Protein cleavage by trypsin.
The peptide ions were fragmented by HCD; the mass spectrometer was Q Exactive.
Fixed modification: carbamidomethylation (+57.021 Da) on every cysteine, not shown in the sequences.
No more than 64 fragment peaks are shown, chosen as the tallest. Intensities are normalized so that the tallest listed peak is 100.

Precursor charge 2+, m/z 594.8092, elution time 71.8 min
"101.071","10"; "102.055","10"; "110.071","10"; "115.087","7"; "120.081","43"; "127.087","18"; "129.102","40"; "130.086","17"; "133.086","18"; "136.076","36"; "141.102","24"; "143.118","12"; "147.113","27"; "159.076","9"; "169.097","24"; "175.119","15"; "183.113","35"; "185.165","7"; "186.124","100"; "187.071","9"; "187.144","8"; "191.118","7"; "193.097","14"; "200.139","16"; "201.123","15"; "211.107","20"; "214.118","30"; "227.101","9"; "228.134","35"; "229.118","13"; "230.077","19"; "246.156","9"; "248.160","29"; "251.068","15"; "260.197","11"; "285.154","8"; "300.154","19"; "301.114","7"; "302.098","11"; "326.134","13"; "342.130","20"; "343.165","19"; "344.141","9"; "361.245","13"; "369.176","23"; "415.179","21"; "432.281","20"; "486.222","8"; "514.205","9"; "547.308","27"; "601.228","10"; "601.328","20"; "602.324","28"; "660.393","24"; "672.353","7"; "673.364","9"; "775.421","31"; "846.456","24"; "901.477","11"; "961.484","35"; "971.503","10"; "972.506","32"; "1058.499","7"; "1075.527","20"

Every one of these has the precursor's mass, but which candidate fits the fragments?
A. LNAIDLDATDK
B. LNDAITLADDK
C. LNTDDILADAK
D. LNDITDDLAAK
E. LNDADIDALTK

E = LNDADIDALTK. For the b and y ions, the match counts are 4 for A, 7 for B, 4 for C, 6 for D and 12 for E.

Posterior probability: 0.99
Ions assigned: 129.102 y1-H2O, 130.086 y1-NH3, 147.113 y1, 200.139 a2, 211.107 b2-NH3, 228.134 b2, 248.160 y2, 300.154 int. ADI, 301.114 int. NDA, 302.098 int. DAD, 326.134 b3-NH3, 343.165 b3, 361.245 y3, 415.179 int. DADI, 432.281 y4, 547.308 y5, 660.393 y6, 775.421 y7, 846.456 y8, 961.484 y9, 1058.499 y10-NH3, 1075.527 y10